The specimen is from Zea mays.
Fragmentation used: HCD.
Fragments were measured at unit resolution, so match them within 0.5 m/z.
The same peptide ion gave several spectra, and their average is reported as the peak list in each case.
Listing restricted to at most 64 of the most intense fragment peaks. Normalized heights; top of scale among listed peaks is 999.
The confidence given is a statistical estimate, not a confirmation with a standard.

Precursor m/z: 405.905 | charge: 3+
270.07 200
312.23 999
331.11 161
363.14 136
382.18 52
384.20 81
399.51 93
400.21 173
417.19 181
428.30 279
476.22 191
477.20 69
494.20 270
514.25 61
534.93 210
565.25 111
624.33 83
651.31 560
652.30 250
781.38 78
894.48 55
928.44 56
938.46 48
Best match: FLRPHFGTLK (0.99)
Chemical formula: C59H90N16O12
Theoretical neutral mass: 1214.6924 Da
Intensity explained: 38%
Bond coverage: 5 of 9
Order taken from the database: L2-R3, F6-G7, T8-K10
Peaks accounted for: 651.31 -> b(5), 428.30 -> b(7)^2+, 652.30 -> b(5) isotope, 534.93 -> y(9)^2+, 417.19 -> b(3), 565.25 -> y(5), 514.25 -> b(4)